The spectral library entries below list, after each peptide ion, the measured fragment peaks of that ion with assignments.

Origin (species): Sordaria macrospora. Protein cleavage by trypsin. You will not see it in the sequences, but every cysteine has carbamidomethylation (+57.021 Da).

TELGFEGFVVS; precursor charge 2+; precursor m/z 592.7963
86.096 | 999 "immonium L/I"
95.237 | 70
101.679 | 64
102.055 | 118 "immonium E"
106.050 | 357 "y1"
120.081 | 953 "immonium F"
121.778 | 71
126.438 | 103
126.456 | 154
126.466 | 92
126.481 | 81
129.102 | 76
136.076 | 418
143.763 | 72
147.112 | 101
159.092 | 106
171.112 | 125 "internal LG"
171.149 | 90 "internal VV-CO"
198.470 | 313
199.144 | 90 "internal VV"
203.101 | 266 "a2"
205.118 | 891 "y2"
217.136 | 75
227.175 | 109
231.097 | 488 "b2"
239.094 | 97
285.009 | 81
299.060 | 119
304.166 | 87 "internal GFV"
334.140 | 130 "internal GFE"
344.183 | 83 "b3"
355.068 | 399
363.164 | 98
387.251 | 97
677.311 | 115 "b6"
716.320 | 151 "b7-H2O"
734.336 | 476 "b7"
833.385 | 111
853.388 | 131
863.385 | 572 "b8-H2O"
881.394 | 196 "b8"
Estimated probability: 99%